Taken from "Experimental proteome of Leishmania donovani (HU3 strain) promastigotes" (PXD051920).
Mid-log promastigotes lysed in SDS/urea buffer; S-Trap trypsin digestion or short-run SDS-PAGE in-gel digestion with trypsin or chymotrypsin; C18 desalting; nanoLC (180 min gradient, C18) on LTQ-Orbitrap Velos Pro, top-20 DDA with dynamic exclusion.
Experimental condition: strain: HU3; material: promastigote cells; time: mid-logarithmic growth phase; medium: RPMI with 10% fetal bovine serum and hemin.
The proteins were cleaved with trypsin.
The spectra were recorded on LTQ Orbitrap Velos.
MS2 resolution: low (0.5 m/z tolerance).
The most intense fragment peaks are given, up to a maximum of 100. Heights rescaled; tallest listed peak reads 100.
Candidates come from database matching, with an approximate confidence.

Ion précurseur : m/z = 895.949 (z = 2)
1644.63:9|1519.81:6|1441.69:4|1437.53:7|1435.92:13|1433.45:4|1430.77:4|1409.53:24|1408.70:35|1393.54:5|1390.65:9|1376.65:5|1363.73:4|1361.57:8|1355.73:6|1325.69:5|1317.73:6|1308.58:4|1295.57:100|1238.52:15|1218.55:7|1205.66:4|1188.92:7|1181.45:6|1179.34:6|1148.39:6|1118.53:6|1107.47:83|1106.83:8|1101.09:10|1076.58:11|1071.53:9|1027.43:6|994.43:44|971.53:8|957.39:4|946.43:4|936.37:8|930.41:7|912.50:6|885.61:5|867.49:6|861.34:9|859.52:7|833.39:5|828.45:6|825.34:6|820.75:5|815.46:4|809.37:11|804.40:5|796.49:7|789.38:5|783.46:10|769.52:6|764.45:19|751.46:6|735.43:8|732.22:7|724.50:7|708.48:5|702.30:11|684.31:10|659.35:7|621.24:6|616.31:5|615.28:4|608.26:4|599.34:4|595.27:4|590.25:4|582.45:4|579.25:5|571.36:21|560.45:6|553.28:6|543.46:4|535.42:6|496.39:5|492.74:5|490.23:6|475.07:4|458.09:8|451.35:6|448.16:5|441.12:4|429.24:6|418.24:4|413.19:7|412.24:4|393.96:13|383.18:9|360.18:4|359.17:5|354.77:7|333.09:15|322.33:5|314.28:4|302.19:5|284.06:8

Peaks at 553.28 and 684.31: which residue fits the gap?
The gap amounts to 131.03; the matching residue is methionine (M) at residue mass 131.04.

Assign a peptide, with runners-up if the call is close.
ILGVLGMIDDGQMDWK (very high)

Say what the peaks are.
b3 284.06 | y2 333.09 | b4 383.18 | y3 448.16 | b5 496.39 | b6-H2O 535.42 | b6 553.28 | y4 579.25 | b7 684.31 | y6 764.45 | y7-H2O 861.34 | b9 912.50 | y8 994.43 | b10 1027.43 | y9 1107.47 | y10 1238.52 | y11 1295.57 | b13-H2O 1325.69 | y12-H2O 1390.65 | y12 1408.70 | y12 M+1 1409.53 | b14-NH3 1441.69 | b15 1644.63

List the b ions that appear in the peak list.
b3, b4, b5, b6, b7, b9, b10 and b15.

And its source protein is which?
inorganic diphosphatase (CGC20_30685, A0A3S7WRH5), residues 344 to 359.